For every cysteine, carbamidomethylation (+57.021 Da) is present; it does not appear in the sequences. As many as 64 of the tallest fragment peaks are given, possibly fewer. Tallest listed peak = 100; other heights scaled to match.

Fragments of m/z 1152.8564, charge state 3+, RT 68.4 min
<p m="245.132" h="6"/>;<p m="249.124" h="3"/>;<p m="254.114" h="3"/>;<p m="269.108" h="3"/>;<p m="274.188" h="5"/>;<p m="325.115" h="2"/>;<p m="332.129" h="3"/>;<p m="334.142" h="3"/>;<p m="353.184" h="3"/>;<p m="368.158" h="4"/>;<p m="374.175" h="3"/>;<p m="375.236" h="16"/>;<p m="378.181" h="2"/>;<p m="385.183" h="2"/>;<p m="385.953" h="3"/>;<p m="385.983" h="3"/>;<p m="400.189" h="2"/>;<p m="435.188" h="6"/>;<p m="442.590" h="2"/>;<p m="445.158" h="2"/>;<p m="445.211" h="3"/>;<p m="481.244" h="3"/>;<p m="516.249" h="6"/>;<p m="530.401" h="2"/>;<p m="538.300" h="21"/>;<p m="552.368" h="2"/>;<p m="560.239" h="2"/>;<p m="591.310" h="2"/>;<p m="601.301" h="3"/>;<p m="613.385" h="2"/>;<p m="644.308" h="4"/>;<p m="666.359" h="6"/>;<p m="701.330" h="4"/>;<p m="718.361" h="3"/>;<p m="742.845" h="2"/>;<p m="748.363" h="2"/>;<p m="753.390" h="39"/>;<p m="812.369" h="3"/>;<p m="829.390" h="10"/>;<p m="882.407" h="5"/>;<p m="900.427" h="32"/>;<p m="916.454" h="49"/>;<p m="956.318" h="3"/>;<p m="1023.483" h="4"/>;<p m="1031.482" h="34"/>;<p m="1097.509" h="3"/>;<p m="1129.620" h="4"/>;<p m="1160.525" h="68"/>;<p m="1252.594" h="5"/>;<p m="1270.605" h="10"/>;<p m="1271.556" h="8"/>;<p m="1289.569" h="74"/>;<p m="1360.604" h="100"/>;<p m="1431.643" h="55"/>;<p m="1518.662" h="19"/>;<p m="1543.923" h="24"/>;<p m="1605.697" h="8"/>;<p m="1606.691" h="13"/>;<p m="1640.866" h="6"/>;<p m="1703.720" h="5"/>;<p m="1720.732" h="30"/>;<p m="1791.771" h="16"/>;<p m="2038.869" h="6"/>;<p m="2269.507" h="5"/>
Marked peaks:
m/z 274.188: y2 +VR
m/z 375.236: y3 +T
m/z 538.300: y4 +Y
m/z 666.359: y5 +Q
m/z 753.390: y6 +S
m/z 916.454: y7 +Y
m/z 1031.482: y8 +D
m/z 1160.525: y9 +E
m/z 1289.569: y10 +E
m/z 1360.604: y11 +A
m/z 1431.643: y12 +A
m/z 1518.662: y13 +S
m/z 1605.697: y14 +S
m/z 1720.732: y15 +D
m/z 1791.771: y16 +A
m/z 245.132: b2 +LM
m/z 374.175: b3 +E
m/z 445.211: b4 +A
m/z 516.249: b5 +A
m/z 644.308: b6 +Q
m/z 701.330: b7 +G
m/z 829.390: b8 +Q
m/z 900.427: b9 +A
m/z 1270.605: b13
m/z 1271.556: y10-H2O
m/z 1703.720: y15-NH3
m/z 812.369: b8-NH3
m/z 882.407: b9-H2O
m/z 1252.594: b13-H2O
m/z 249.124: int. FT
m/z 332.129: int. MEA
m/z 334.142: int. FAD
m/z 385.183: int. AQGQ
m/z 435.188: int. TFAD
m/z 445.158: int. AEED
m/z 1606.691: y14 isotope
Suggested sequence: LMEAAQGQAPSSVFTFADSSAAEEDYSQYTVR 99%
Modified residues: none | Matched intensity: 87% | From protein: DUF3160 domain-containing protein (TPHV1_20010, A0A0B7GSM1)

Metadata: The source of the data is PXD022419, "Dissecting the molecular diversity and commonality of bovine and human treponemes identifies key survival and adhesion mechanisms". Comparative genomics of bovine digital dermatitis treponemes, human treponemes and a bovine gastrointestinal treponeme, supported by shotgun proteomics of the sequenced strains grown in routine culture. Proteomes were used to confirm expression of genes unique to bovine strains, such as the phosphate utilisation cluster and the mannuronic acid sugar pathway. Experimental condition: organism: Treponema phagedenis; material: cell pellet. Digestion enzyme: trypsin. MS instrument: Q Exactive.